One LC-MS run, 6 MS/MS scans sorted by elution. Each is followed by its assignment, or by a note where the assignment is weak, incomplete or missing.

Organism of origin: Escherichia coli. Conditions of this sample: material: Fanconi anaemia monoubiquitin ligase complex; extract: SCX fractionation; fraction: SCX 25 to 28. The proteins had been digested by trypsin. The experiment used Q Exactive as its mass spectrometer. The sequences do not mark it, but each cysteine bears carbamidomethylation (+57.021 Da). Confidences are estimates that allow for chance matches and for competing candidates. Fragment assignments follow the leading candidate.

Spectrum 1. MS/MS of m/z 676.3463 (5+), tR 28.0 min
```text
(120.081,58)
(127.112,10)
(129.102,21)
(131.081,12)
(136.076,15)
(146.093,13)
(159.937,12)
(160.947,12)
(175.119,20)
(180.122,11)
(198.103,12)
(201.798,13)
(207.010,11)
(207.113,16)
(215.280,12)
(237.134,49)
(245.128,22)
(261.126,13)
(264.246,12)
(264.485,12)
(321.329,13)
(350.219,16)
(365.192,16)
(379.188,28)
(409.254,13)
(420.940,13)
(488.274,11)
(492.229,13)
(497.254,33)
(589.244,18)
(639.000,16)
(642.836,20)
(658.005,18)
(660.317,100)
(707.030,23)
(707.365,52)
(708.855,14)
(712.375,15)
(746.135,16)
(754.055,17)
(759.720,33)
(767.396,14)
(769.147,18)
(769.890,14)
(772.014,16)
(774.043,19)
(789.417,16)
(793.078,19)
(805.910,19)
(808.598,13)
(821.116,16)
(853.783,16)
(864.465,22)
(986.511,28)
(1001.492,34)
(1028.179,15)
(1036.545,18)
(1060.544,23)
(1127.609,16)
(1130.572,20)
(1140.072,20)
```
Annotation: no assignments
Possible sequences: not identified

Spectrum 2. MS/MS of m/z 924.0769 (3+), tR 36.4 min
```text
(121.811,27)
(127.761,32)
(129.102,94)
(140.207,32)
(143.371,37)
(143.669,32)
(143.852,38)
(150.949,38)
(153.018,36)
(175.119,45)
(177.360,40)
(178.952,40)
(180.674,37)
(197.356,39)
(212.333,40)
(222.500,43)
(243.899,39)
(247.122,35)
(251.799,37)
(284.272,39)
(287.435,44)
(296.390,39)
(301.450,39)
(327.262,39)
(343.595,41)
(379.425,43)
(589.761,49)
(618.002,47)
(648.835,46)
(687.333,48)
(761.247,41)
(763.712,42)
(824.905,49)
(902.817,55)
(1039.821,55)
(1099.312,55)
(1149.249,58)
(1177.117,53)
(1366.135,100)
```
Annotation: no assignments
Possible sequences: not identified

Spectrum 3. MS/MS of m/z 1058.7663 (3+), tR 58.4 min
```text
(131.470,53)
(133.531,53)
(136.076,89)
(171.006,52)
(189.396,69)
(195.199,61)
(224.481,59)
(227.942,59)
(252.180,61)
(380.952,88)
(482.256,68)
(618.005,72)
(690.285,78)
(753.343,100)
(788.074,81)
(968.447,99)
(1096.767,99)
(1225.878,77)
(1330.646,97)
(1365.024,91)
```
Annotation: no assignments
Possible sequences: unknown

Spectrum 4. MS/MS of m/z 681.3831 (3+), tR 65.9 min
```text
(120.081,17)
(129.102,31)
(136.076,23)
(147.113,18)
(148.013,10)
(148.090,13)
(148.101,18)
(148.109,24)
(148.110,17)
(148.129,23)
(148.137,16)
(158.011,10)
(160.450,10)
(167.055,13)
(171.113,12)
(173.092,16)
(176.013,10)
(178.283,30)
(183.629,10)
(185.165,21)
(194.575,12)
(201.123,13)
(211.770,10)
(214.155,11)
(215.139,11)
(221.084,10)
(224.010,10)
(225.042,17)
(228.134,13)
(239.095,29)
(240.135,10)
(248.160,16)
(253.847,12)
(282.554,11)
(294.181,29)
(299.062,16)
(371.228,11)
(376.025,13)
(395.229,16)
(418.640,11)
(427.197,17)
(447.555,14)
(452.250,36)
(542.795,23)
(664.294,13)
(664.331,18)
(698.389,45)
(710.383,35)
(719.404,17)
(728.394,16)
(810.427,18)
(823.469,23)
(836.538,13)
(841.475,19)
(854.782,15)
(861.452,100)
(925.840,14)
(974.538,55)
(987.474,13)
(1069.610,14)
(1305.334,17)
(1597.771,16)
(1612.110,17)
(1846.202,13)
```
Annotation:
* 120.081 = immonium F
* 129.102 = y1-H2O
* 136.076 = immonium Y
* 147.113 = y1
* 240.135 = b2-H2O
* 294.181 = y2
* 371.228 = b3
* 542.795 = y9-H2O^2
* 698.389 = y6
* 710.383 = b8-H2O
* 728.394 = b8
* 823.469 = b9-H2O
* 841.475 = b9
* 861.452 = y7
* 974.538 = y8
Possible sequences:
  EKIAAGASLVQIYSGFIFK - 90%
Calculated monoisotopic mass: 2041.1248 Da
Precursor error: +1.3 ppm
Order not fixed by the main ion series: E1-I3, A4-S8, V10-Q11, S14-I17

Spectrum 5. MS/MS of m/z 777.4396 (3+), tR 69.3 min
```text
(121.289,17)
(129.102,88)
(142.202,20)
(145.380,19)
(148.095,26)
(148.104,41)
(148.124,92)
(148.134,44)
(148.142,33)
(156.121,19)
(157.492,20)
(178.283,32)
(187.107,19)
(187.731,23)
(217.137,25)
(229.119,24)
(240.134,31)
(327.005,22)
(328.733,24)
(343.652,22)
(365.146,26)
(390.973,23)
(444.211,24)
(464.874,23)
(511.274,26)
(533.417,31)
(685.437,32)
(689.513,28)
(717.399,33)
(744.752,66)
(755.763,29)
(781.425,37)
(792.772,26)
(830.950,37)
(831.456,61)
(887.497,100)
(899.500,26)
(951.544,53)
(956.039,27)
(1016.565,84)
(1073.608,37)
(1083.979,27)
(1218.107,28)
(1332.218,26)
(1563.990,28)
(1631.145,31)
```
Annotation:
* 187.107 = b2
* 685.437 = y6
* 781.425 = y13^2
* 830.950 = y14^2
* 831.456 = y14^2 M+1
* 887.497 = y15^2
* 951.544 = y16^2
Possible sequences:
  VSLEKLVEAYRELDQALVVR - 90%
Calculated monoisotopic mass: 2329.3005 Da
Precursor error: -1.5 ppm
Order not fixed by the main ion series: V1-S2, L3-E4, E8-D14, Q15-R20

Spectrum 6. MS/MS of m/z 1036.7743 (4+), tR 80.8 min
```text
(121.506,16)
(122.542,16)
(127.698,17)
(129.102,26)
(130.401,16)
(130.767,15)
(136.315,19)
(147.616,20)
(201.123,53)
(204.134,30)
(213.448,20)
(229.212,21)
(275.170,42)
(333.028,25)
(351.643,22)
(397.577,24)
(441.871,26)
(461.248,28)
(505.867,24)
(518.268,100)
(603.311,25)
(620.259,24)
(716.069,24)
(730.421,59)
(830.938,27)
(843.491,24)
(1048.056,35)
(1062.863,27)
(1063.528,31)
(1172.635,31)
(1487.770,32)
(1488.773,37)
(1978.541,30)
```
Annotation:
* 129.102 = y1-H2O
* 201.123 = a2
* 204.134 = y2
* 275.170 = y3
* 620.259 = b6
* 843.491 = y9
Possible sequences:
  IDGNYGIILEVNCQTDFVAKDAGFQAFADKVLDAAVAGK - 60%